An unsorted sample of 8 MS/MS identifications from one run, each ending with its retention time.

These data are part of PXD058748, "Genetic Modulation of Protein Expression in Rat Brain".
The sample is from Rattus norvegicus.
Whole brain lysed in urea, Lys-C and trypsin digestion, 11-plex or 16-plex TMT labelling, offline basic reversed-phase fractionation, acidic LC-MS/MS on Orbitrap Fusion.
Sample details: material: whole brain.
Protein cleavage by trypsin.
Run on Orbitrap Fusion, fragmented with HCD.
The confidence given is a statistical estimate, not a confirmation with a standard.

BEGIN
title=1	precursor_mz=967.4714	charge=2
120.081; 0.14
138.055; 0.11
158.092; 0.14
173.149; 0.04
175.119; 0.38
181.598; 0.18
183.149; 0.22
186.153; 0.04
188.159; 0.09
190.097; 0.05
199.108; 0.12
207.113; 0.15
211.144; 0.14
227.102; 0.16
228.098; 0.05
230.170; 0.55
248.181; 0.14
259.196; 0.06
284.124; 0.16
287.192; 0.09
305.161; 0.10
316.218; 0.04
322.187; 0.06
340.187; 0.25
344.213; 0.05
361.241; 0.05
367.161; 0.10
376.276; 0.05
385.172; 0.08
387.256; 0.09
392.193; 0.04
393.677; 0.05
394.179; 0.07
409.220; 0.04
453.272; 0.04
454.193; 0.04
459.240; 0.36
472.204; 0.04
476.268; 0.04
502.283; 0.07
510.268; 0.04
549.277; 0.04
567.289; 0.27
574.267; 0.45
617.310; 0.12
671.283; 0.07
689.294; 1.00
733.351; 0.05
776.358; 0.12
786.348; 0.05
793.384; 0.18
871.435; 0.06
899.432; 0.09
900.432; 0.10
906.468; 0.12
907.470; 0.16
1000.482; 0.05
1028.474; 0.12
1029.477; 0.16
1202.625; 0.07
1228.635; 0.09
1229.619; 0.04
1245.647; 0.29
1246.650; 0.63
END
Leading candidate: (+229.16)-GGDDDPLELPEGTSFR
How sure: very strong, 99%
Assignments: 175.119 (y1) | 322.187 (y2) | 409.220 (y3) | 510.268 (y4) | 567.289 (y5) | 793.384 (y7) | 906.468 (y8) | 1245.647 (y11) | 287.192 (b1) | 344.213 (b2) | 459.240 (b3) | 574.267 (b4) | 689.294 (b5) | 786.348 (b6) | 899.432 (b7) | 1028.474 (b8) | 158.092 (y1-NH3) | 305.161 (y2-NH3) | 392.193 (y3-NH3) | 549.277 (y5-H2O) | 776.358 (y7-NH3) | 671.283 (b5-H2O) | 259.196 (a1) | 316.218 (a2) | 871.435 (a7) | 1000.482 (a8) | 183.149 (internal PL-CO) | 199.108 (internal PE-CO) | 211.144 (internal PL) | 227.102 (internal PE) | 284.124 (internal PEG) | 340.187 (internal PLE) | 385.172 (internal PEGT) | 453.272 (internal PLEL) | 472.204 (internal PEGTS) | 120.081 (immonium F) | 230.170 (intact tag) | 900.432 (b7 M+1)
Retention time: 42.8 min

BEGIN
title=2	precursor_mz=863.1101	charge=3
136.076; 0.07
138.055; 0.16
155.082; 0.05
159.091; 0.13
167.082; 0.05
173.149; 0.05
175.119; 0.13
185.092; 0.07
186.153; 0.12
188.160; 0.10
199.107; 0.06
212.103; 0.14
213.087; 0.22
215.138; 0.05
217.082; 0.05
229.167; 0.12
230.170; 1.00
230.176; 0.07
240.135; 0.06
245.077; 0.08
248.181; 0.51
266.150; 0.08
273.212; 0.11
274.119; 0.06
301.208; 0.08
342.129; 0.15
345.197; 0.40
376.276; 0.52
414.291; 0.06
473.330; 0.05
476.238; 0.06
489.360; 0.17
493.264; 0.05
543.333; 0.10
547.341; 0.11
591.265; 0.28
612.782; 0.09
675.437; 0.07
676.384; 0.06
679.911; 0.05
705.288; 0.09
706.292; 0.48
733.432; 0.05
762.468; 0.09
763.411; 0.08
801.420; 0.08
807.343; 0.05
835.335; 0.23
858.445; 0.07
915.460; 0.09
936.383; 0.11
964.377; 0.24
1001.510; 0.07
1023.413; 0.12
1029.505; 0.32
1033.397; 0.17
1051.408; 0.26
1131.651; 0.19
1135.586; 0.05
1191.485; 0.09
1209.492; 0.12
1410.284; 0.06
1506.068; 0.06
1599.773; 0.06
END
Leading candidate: (+229.16)-AIEEEGGNPDEIEVISEGNK(+229.16)
How sure: very strong, 99%
Assignments: 376.276 (y1) | 547.341 (y3) | 676.384 (y4) | 763.411 (y5) | 301.208 (b1) | 414.291 (b2) | 543.333 (b3) | 801.420 (b5) | 858.445 (b6) | 915.460 (b7) | 1029.505 (b8) | 273.212 (a1) | 1001.510 (a8) | 230.170 (intact tag)
Likely interfering peptide: (+229.16)-DMDDEESWIK(+229.16), 2+, precursor 863.42. Ions: 476.238 (b2) | 489.360 (y2) | 591.265 (b3) | 675.437 (y3) | 706.292 (b4) | 762.468 (y4) | 835.335 (b5) | 964.377 (b6) | 1051.408 (b7) | 1135.586 (y7)
Retention time: 40.1 min

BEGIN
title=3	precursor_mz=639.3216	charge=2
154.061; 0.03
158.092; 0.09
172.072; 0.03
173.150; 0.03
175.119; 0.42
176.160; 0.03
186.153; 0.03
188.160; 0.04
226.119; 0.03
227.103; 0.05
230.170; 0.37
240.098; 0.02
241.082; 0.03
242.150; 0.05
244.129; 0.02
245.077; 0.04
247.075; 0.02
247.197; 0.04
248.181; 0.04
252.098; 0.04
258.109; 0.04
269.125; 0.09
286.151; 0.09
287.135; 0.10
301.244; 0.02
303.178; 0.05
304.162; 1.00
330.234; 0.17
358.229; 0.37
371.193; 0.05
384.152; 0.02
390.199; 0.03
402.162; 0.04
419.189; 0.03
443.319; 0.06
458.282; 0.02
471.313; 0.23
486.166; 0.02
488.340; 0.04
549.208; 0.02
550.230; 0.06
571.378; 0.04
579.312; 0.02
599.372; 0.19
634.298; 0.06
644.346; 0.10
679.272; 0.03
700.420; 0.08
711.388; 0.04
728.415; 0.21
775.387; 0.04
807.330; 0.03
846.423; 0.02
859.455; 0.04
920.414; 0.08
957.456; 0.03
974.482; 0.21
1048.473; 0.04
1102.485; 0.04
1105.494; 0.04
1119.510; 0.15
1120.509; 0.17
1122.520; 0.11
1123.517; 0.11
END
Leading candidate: (+229.16)-QLQEMDER
How sure: very strong, 99%
Assignments: 175.119 (y1) | 304.162 (y2) | 419.189 (y3) | 550.230 (y4) | 679.272 (y5) | 807.330 (y6) | 920.414 (y7) | 358.229 (b1) | 471.313 (b2) | 599.372 (b3) | 728.415 (b4) | 859.455 (b5) | 974.482 (b6) | 158.092 (y1-NH3) | 286.151 (y2-H2O) | 287.135 (y2-NH3) | 402.162 (y3-NH3) | 711.388 (b4-NH3) | 957.456 (b6-NH3) | 330.234 (a1) | 443.319 (a2) | 571.378 (a3) | 700.420 (a4) | 240.098 (internal QE-H2O) | 242.150 (internal LQ) | 245.077 (internal DE) | 247.075 (internal MD) | 258.109 (internal QE) | 371.193 (internal LQE) | 230.170 (intact tag)
Retention time: 18.5 min

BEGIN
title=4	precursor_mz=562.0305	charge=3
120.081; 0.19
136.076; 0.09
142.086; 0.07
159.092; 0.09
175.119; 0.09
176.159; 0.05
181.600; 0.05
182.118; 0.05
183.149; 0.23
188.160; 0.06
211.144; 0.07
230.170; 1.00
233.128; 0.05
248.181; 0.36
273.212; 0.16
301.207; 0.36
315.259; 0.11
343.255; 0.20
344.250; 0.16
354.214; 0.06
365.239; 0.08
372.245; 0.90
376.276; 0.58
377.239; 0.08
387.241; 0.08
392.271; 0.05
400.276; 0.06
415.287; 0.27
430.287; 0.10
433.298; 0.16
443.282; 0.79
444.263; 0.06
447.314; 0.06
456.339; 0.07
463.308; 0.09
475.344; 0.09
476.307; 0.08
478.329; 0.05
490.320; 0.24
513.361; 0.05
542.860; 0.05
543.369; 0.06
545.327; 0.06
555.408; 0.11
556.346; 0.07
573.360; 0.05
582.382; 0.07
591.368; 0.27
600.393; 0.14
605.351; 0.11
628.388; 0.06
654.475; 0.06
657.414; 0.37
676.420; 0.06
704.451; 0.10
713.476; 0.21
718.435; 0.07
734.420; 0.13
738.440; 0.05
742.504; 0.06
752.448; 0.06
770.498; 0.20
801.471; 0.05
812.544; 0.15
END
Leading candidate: (+229.16)-LSLNIPIITGGK(+229.16)
How sure: very strong, 99%
Assignments: 376.276 (y1) | 433.298 (y2) | 490.320 (y3) | 591.368 (y4) | 704.451 (y5) | 343.255 (b1) | 430.287 (b2) | 543.369 (b3) | 657.414 (b4) | 770.498 (b5) | 415.287 (y2-H2O) | 573.360 (y4-H2O) | 315.259 (a1) | 742.504 (a5) | 230.170 (intact tag)
Retention time: 55.7 min

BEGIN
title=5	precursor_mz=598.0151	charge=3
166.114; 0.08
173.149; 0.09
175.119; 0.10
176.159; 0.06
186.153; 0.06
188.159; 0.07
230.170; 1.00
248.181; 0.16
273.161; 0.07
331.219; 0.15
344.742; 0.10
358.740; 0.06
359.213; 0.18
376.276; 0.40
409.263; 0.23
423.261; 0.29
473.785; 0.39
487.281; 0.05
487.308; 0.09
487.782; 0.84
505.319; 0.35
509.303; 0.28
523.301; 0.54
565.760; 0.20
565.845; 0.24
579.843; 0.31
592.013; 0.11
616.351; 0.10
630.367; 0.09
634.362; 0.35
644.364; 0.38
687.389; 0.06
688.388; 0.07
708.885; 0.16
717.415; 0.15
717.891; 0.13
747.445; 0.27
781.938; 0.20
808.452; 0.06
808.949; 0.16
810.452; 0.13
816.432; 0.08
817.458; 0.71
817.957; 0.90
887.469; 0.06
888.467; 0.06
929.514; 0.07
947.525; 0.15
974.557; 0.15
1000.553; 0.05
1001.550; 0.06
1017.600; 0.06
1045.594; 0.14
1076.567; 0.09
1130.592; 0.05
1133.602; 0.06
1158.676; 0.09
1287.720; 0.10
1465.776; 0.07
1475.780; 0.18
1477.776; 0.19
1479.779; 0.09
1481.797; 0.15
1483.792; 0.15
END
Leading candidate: (+229.16)-EK(+229.16)EEALEEK(+229.16)
How sure: very strong, 99%
Assignments: 376.276 (y1) | 505.319 (y2) | 634.362 (y3) | 747.445 (y4) | 947.525 (y6) | 1076.567 (y7) | 717.415 (y8++) | 359.213 (b1) | 358.740 (b2++) | 423.261 (b3++) | 974.557 (b4) | 487.782 (b4++) | 1045.594 (b5) | 523.301 (b5++) | 1158.676 (b6) | 579.843 (b6++) | 1287.720 (b7) | 644.364 (b7++) | 708.885 (b8++) | 487.308 (y2-H2O) | 616.351 (y3-H2O) | 929.514 (y6-H2O) | 331.219 (a1) | 1017.600 (a5) | 592.013 (prec-H2O+++) | 687.389 (internal K(+229.16)EEA) | 230.170 (intact tag)
Retention time: 21.5 min

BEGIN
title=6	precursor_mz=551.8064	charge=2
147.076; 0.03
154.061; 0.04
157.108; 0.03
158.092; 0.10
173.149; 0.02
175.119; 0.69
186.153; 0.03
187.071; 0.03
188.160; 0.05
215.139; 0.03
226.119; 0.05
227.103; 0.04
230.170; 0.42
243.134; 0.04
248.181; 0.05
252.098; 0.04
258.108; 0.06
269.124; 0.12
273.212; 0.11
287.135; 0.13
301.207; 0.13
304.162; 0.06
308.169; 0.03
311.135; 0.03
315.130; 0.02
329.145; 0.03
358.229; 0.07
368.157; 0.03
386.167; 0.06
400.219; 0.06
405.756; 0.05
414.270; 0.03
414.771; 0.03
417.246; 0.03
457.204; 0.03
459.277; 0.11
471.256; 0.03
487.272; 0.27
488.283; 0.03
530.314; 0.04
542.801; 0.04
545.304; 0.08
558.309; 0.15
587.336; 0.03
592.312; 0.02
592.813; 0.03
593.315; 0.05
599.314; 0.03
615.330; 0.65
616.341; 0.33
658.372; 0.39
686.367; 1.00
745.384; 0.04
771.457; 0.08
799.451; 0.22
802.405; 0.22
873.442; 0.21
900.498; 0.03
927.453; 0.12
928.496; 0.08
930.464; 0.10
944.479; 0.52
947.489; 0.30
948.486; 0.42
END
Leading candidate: (+229.16)-AGEAGAIER
How sure: very strong, 99%
Assignments: 175.119 (y1) | 304.162 (y2) | 417.246 (y3) | 488.283 (y4) | 545.304 (y5) | 616.341 (y6) | 745.384 (y7) | 802.405 (y8) | 301.207 (b1) | 358.229 (b2) | 487.272 (b3) | 558.309 (b4) | 615.330 (b5) | 686.367 (b6) | 799.451 (b7) | 928.496 (b8) | 157.108 (y1-H2O) | 158.092 (y1-NH3) | 287.135 (y2-NH3) | 400.219 (y3-NH3) | 471.256 (y4-NH3) | 599.314 (y6-NH3) | 273.212 (a1) | 459.277 (a3) | 530.314 (a4) | 587.336 (a5) | 658.372 (a6) | 771.457 (a7) | 900.498 (a8) | 542.801 (prec-H2O++) | 187.071 (internal GE) | 215.139 (internal IE-CO) | 243.134 (internal IE) | 258.108 (internal GEA) | 315.130 (internal GEAG) | 329.145 (internal EAGA) | 230.170 (intact tag)
Retention time: 13.5 min

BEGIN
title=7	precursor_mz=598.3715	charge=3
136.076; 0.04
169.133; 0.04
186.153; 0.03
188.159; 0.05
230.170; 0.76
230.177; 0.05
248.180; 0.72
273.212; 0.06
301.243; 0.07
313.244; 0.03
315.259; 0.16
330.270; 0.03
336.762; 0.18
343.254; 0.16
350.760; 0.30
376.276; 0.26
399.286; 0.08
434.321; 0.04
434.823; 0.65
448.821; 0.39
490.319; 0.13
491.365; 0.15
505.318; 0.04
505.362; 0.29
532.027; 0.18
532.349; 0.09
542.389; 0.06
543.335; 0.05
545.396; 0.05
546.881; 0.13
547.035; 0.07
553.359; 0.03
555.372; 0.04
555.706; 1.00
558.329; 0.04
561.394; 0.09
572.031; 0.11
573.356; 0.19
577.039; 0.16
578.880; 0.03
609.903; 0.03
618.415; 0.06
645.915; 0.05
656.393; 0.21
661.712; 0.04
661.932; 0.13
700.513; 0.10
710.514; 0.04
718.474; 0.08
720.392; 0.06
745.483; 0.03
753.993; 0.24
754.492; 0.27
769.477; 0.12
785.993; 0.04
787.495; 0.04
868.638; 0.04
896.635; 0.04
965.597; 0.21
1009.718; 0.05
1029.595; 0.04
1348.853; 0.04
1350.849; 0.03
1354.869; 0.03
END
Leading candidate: (+229.16)-IK(+229.16)PVLM(+15.99)M(+15.99)NK(+229.16)
How sure: very strong, 99%
Assignments: 376.276 (y1) | 490.319 (y2) | 343.254 (b1) | 700.513 (b2) | 350.760 (b2++) | 399.286 (b3++) | 896.635 (b4) | 448.821 (b4++) | 1009.718 (b5) | 505.362 (b5++) | 578.880 (b6++) | 573.356 (y3-CH4SO) | 720.392 (y4-CH4SO) | 1029.595 (y7-CH4SO) | 315.259 (a1) | 868.638 (a4) | 577.039 (prec-CH4SO+++) | 230.170 (intact tag)
Retention time: 25.7 min

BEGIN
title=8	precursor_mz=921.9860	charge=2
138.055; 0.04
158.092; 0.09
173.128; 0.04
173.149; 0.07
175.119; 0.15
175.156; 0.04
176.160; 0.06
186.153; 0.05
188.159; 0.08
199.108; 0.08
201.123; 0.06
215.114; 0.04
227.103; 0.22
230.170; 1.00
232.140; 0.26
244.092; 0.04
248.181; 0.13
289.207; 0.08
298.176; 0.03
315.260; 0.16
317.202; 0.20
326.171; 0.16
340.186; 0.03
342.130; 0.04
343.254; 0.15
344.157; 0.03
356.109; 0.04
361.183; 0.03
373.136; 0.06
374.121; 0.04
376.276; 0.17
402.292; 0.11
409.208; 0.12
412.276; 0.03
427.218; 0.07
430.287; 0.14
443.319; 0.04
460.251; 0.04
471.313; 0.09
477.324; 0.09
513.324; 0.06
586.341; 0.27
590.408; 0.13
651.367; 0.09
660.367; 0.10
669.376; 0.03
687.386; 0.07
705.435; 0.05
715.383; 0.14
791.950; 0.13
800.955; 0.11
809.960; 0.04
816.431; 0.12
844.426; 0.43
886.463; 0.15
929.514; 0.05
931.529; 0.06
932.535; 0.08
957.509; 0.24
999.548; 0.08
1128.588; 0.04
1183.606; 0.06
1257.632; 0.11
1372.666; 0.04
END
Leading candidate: (+229.16)-LQDEELPEVTVEGR
How sure: very strong, 99%
Assignments: 175.119 (y1) | 232.140 (y2) | 361.183 (y3) | 460.251 (y4) | 660.367 (y6) | 886.463 (y8) | 999.548 (y9) | 1128.588 (y10) | 1257.632 (y11) | 1372.666 (y12) | 343.254 (b1) | 471.313 (b2) | 586.341 (b3) | 715.383 (b4) | 844.426 (b5) | 957.509 (b6) | 1183.606 (b8) | 158.092 (y1-NH3) | 215.114 (y2-NH3) | 344.157 (y3-NH3) | 315.260 (a1) | 443.319 (a2) | 687.386 (a4) | 816.431 (a5) | 929.514 (a6) | 326.171 (internal PEV) | 340.186 (internal ELP) | 356.109 (internal DEE-H2O) | 373.136 (internal QDE) | 374.121 (internal DEE) | 427.218 (internal PEVT) | 230.170 (intact tag)
Retention time: 38.6 min